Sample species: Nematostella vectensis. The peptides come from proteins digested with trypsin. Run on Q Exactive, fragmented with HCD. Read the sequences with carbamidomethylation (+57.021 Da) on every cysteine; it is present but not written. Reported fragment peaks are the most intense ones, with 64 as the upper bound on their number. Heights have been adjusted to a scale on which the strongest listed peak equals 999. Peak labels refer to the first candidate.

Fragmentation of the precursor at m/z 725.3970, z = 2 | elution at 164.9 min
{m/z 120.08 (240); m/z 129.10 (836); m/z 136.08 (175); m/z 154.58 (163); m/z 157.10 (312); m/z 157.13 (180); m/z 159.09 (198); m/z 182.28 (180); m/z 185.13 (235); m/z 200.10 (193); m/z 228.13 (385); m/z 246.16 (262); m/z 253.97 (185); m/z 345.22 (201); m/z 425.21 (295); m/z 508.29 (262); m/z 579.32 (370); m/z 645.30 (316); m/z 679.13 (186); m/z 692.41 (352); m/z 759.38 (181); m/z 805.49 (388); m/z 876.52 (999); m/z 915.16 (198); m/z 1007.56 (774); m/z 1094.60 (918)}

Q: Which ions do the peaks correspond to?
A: 129.10 a1, 136.08 imm Y, 157.10 b1, 157.13 int AI-CO, 185.13 int AI, 200.10 int AQ, 228.13 b2, 246.16 y2, 345.22 y3, 425.21 b4-H2O, 508.29 y4, 579.32 y5, 645.30 b6, 692.41 y6, 805.49 y7, 876.52 y8, 1007.56 y9, 1094.60 y10

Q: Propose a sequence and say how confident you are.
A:
#1 [+43.0058]-LAQSMAILAYVAR (confidence 0.85)

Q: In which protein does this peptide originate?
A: Glutathione transferase (NEMVEDRAFT_v1g113255, A7SCI4), residues 65 to 77.